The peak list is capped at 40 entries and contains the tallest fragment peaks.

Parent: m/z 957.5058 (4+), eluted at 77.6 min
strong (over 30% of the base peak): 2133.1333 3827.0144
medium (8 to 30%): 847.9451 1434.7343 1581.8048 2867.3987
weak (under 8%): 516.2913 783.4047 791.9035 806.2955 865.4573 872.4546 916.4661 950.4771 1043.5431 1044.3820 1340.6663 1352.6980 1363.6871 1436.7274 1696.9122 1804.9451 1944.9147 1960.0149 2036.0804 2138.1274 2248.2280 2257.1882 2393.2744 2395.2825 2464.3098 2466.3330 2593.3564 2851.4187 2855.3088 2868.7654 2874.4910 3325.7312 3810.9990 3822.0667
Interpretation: TKGGM[Oxidation]IVDVFGIEAFLPGSQIDVKPIRDYDVFVGK, 60%; or none of these, 40%
Precursor neutral mass: 3825.994 Da
Ion assignments:
| m/z | ion |
|---|---|
| 847.9451 | b16++ |
| 916.4661 | b18-NH3++ |
| 1363.6871 | b13+ |
| 1434.7343 | b14+ |
| 1581.8048 | b15+ |
| 2036.0804 | y18+ |
| 2133.1333 | y19+ |
| 2393.2744 | y21+ |
| 2464.3098 | y22+ |
| 2593.3564 | y23+ |
| 3827.0144 | precursor+ |

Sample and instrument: Peptides were produced with trypsin as the protease. Spectra from timsTOF Pro.